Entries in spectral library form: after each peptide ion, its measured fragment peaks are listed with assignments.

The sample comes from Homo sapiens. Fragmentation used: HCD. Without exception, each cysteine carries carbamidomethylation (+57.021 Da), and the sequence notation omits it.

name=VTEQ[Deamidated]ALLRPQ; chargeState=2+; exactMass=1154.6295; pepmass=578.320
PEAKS
(120.081) 999, (826.482) 877 [y7], (955.518) 865 [y8], (697.438) 726 [y6], (513.315) 722 [y4], (698.428) 641, (244.130) 604 [y2], (626.398) 539 [y5]
(173.129) 508 [a2], (136.076) 447, (129.103) 444, (183.113) 413 [b2-H2O], (514.304) 374, (400.230) 372 [y3], (627.390) 328, (201.124) 327 [b2]
(231.098) 309 [TE internal], (355.070) 282, (684.369) 269, (1056.573) 267 [y9], (312.156) 250 [b3-H2O], (244.165) 243, (203.103) 242 [TE-CO internal], (128.107) 131
(912.511) 130 [b8], (245.113) 128, (147.113) 124, (357.069) 123, (213.088) 121 [TE-H2O internal], (710.376) 117, (110.072) 116, (937.512) 108 [y8-H2O]
(454.976) 105, (808.463) 102, (490.261) 96, (240.098) 92, (119.050) 90, (130.087) 87, (285.011) 86, (253.167) 83
(401.221) 83, (241.083) 81 [EQ[Deamidated]-H2O internal], (694.386) 81, (259.093) 77 [EQ[Deamidated] internal], (360.142) 76 [TEQ[Deamidated] internal], (177.102) 75, (311.170) 75, (147.077) 74 [y1]
(1119.273) 73, (339.168) 70, (1055.573) 69, (454.310) 65, (256.999) 64, (689.425) 64, (212.104) 62, (431.180) 61 [TEQ[Deamidated]A internal]
(465.956) 61, (355.695) 56, (185.092) 55, (311.136) 55, (239.095) 54, (410.237) 54, (140.071) 51, (175.119) 48
Est. probability: 99%

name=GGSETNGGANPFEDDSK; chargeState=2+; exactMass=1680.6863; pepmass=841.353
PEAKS
(837.364) 999 [y7], (1136.487) 486 [y11], (832.847) 467 [precursor-H2O^2+ iso1], (1250.529) 385 [y12], (832.344) 376 [precursor-H2O^2+], (951.404) 370 [y8], (508.269) 326, (645.325) 302
(1079.468) 283 [y10], (464.200) 257 [y4], (845.338) 231 [b10], (823.840) 184, (593.242) 183 [y5], (1351.581) 176 [y13], (1022.442) 164 [y9], (432.173) 164 [b5]
(313.114) 155 [b4-H2O], (234.145) 149 [y2], (676.291) 140 [y13^2+], (546.215) 134 [b6], (585.225) 84 [b7-H2O], (528.202) 78 [b6-H2O], (414.162) 76 [b5-H2O], (349.174) 74 [y3]
(529.197) 74, (784.324) 74 [y15^2+], (1334.554) 72 [y13-NH3], (824.332) 71, (828.311) 71 [b10-NH3], (819.349) 68 [y7-H2O], (827.331) 68 [b10-H2O], (740.312) 68 [y6]
(331.125) 63 [b4], (714.269) 60 [b9-NH3], (731.298) 60 [b9], (623.340) 59, (846.324) 57, (963.190) 53, (810.295) 53, (586.214) 51 [b7-NH3]
(1163.510) 50, (696.264) 49, (403.537) 49, (396.152) 45, (680.095) 44, (403.584) 39, (294.955) 32, (147.113) 29 [y1]
(110.228) 23, (143.909) 21, (117.404) 21, (127.272) 20, (118.670) 18
Est. probability: 99%

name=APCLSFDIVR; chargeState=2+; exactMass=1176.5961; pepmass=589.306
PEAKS
(736.398) 999 [y6], (1009.512) 858 [y8], (849.481) 717 [y7], (553.786) 679 [y9^2+], (570.365) 307, (329.127) 280 [b3], (358.209) 236, (704.398) 227
(649.368) 217 [y5], (258.090) 215 [PC internal], (141.102) 209 [a2], (745.401) 192, (387.272) 162 [y3], (703.396) 157, (246.127) 155 [CL-CO internal], (175.119) 147 [y1]
(201.123) 138 [LS internal], (362.180) 138, (173.128) 137 [LS-CO internal], (169.097) 130 [b2], (230.095) 126 [PC-CO internal], (650.364) 122, (147.113) 112, (863.476) 98
(768.442) 92, (301.187) 91, (621.370) 88, (371.174) 87 [PCL internal], (261.155) 85, (562.425) 84, (502.298) 82 [y4], (817.481) 78
(816.482) 76, (702.392) 75, (228.134) 70, (183.112) 69 [LS-H2O internal], (475.273) 67, (212.102) 66, (765.379) 66, (442.210) 66 [b4]
(689.368) 66, (782.473) 64, (669.368) 64, (250.118) 63, (476.269) 63, (976.572) 62, (458.306) 61, (688.868) 61
(832.459) 58 [y7-NH3], (485.310) 58, (274.121) 55 [CL internal], (933.543) 54, (789.488) 54, (540.313) 53, (992.496) 52, (831.466) 52 [y7-H2O]
(341.181) 51, (211.144) 51, (400.259) 50, (762.432) 49, (513.687) 49, (991.516) 47, (719.421) 42, (274.185) 42 [y2]
Est. probability: 99%